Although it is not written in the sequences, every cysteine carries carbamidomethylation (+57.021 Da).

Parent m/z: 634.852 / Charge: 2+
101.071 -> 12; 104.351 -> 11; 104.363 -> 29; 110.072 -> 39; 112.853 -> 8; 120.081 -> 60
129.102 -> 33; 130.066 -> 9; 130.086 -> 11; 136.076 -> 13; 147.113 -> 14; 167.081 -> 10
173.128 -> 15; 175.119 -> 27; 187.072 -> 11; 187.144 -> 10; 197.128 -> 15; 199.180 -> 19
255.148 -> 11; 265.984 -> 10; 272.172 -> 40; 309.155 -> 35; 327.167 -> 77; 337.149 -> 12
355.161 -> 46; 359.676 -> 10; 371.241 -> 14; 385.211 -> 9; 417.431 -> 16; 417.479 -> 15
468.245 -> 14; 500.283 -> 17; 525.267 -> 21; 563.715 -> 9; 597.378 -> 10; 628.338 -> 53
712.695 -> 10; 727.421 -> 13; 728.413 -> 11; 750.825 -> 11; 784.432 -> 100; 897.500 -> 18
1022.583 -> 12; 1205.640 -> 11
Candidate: QGSVLGVQEVPR - secure
Calculated mass: 1267.6884 Da
Share of listed intensity explained: 39%
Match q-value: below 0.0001
Protein: UTP--glucose-1-phosphate uridylyltransferase (galU_2, A0ABR4RAU0)
Residues: 154-165
Measured neutral mass: 1267.689 Da
Assigned peaks: 101.071 = a1, 175.119 = y1, 197.128 = int(VP), 255.148 = y2-NH3, 272.172 = y2, 355.161 = b4-NH3, 371.241 = y3, 468.245 = b5-NH3, 500.283 = y4, 525.267 = b6-NH3, 628.338 = y5, 784.432 = y7

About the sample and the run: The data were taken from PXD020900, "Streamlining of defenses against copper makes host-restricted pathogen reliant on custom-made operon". organism=Bordetella bronchiseptica. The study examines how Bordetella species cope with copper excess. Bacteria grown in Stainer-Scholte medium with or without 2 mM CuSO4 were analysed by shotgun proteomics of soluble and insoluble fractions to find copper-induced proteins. Sample conditions: material: cells; medium: Stainer-Scholte medium. The digestion used trypsin. The peptides were measured on Q Exactive.